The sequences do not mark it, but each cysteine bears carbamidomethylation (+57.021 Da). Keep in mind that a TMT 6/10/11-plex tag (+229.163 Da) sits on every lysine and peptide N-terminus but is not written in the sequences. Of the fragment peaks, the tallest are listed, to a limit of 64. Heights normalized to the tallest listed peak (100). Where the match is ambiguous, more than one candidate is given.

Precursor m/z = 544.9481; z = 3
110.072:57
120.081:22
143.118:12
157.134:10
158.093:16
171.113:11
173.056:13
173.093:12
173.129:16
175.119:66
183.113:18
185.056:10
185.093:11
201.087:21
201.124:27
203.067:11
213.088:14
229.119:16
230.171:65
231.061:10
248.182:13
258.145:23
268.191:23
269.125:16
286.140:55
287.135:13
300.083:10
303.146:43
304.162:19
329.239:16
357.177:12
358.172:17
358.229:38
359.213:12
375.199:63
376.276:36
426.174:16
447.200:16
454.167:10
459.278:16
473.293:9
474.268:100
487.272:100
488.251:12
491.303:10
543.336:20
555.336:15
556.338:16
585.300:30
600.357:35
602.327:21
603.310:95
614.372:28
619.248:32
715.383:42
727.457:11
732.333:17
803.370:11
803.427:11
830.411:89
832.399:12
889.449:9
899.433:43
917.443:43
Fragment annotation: y1+ 175.12, y2+ 304.16, y3+ 375.20, y4+ 474.27, y5+ 603.31, y7+ 803.43, b1+ 358.23, b2+ 487.27, b3+ 600.36, b4+ 715.38, b5+ 830.41, b6+ 917.44, y1-NH3+ 158.09, y2-NH3+ 287.14, y3-NH3+ 358.17, y5-H2O+ 585.30, b6-H2O+ 899.43, a2+ 459.28, a6+ 889.45, int. VA-CO 143.12, int. VA 171.11, int. AE-CO 173.09, int. SL-CO 173.13, int. SL-H2O 183.11, int. DS-H2O 185.06, int. AE 201.09, int. SL 201.12, int. DS 203.07, int. LN[Deamidated] 229.12, int. N[Deamidated]D 231.06, intact tag 230.17
Interpretation: QELN[Deamidated]DSLQ[Deamidated]VAER, 99%
Calculated mass: 1631.8205 Da
Error: +1.2 ppm
Protein match: Clusterin (Clu, Q06890)
Protein's organism: Mus musculus
Observed mass: 1631.822 Da
Order taken from the database: none

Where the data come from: Organism: Mus musculus. Experimental condition: strain: C57BL/6J; material: pancreatic islets.